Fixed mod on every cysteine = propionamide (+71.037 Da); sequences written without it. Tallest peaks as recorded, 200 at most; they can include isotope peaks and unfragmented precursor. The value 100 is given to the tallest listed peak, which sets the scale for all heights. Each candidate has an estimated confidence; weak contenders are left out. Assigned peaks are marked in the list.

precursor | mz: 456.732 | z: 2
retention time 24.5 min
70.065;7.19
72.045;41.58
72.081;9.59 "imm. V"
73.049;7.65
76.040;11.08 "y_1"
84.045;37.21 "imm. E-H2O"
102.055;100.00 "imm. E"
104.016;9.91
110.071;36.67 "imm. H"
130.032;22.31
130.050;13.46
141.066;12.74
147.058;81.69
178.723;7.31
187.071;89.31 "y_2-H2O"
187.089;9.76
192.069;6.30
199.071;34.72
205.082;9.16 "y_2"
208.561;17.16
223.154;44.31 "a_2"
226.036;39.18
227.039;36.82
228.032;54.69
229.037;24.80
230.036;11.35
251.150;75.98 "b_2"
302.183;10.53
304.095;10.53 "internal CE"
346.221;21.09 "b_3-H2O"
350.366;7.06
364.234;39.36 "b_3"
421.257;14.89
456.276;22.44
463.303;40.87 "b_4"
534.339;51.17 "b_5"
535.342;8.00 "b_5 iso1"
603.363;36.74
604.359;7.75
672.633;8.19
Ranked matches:
  HIIVACEG [confident]
Modifications: only the fixed ones; Elemental formula: C39H65N11O12S; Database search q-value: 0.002; Observed mass: 911.449 Da

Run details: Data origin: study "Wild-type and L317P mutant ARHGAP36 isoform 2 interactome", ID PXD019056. The sample derives from Mus musculus. Conditions of this sample: strain: NIH-3T3; material: fibroblast cells; treatment: retroviral transduction of ARHGAP36-LAP; time: 24 hours after transduction; medium: DMEM with 10% calf serum; extract: LAP tandem affinity purification (anti-GFP and S-protein beads), on-bead digest. Cleaved with trypsin.